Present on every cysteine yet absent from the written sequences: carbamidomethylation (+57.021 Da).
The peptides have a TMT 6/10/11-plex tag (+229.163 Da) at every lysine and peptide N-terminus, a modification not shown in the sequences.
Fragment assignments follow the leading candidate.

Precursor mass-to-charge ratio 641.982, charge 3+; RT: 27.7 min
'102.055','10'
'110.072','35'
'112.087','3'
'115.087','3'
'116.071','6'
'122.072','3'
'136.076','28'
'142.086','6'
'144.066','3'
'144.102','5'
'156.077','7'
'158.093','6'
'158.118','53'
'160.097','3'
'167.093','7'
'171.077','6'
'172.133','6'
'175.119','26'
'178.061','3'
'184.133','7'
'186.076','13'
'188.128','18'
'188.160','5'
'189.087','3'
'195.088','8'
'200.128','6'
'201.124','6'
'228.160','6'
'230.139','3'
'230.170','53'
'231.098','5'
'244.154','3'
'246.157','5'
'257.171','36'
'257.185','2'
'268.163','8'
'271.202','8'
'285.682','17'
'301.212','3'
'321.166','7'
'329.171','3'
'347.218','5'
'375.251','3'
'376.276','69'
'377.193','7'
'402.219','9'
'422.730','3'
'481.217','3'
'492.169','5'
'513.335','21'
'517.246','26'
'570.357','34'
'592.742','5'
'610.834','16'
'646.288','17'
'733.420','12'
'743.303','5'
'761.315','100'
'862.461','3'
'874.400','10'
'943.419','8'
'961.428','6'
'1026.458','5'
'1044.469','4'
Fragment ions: -
First choice: unassigned

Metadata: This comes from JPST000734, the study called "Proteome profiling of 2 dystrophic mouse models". The analysed material came from Mus musculus. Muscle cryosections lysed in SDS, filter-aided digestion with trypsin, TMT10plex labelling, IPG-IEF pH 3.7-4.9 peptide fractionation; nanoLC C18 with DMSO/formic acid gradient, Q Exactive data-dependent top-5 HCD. Sample details: strain: C57BL/6 background; material: tibialis anterior muscle; health: mixed: healthy and Duchenne muscular dystrophy models; time: 80 weeks of age; multiplexed genotypes: wild type, mdx, mdx52 (3 mice each); fraction: IEF fraction 22. Digestion enzyme: trypsin. Data were collected with HCD fragmentation on Q Exactive.